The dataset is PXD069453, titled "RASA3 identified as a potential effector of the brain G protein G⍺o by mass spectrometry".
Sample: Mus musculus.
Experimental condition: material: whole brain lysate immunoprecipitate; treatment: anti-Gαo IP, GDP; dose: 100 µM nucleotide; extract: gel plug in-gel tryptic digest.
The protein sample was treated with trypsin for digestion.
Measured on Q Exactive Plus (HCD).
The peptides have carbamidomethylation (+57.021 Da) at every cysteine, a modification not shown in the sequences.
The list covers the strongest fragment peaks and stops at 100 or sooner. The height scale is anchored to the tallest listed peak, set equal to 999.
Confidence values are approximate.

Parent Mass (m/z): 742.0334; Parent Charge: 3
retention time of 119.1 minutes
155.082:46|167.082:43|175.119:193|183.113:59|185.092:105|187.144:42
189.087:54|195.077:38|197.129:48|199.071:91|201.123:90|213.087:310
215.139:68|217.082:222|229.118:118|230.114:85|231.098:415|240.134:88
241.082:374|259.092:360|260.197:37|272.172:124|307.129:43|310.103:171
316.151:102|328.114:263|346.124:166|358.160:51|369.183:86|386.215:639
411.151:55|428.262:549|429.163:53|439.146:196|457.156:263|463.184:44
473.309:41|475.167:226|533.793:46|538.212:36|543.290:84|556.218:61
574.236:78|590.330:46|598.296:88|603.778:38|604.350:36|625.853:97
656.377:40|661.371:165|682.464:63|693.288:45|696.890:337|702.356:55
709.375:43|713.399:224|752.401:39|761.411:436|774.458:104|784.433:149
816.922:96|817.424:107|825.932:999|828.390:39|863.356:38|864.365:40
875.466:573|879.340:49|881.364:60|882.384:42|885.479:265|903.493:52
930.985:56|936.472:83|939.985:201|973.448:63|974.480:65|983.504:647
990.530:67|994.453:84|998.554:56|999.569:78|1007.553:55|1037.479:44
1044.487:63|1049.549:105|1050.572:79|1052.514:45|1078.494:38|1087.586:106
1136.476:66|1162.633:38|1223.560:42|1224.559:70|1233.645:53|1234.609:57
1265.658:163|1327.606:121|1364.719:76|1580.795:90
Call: [Acetyl]-SESEVEEAAAIIAQRPDNPR (confidence 85%); or another sequence or form (confidence 15%)
Modified residues: acetylation on the N-terminus | Molecular formula: C92H150N28O36 | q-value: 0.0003 | From protein: Drebrin (Dbn1, Q9QXS6) | Position in protein: 272-291 | Species: Mus musculus | Order not shown by the fragments: S1-E2, I12-R15, P16-D17
Marked peaks: {"175.12": "y1+", "272.17": "y2+", "386.22": "y3+", "598.30": "y5+", "533.79": "y9++", "590.33": "y10++", "625.85": "y11++", "661.37": "y12++", "696.89": "y13++", "761.41": "y14++", "825.93": "y15++", "875.47": "y16++", "939.99": "y17++", "983.50": "y18++", "259.09": "b2+", "346.12": "b3+", "475.17": "b4+", "574.24": "b5+", "936.47": "y8-NH3+", "1049.55": "y9-NH3+", "1162.63": "y10-NH3+", "752.40": "y14-H2O++", "816.92": "y15-H2O++", "817.42": "y15-NH3++", "930.99": "y17-H2O++", "241.08": "b2-H2O+", "328.11": "b3-H2O+", "457.16": "b4-H2O+", "231.10": "a2+", "185.09": "PD-CO internal", "189.09": "ES-CO internal", "199.07": "ES-H2O internal", "201.12": "EV-CO internal", "213.09": "PD internal", "217.08": "ES internal", "229.12": "EV internal", "316.15": "SEV internal", "358.16": "EVE internal"}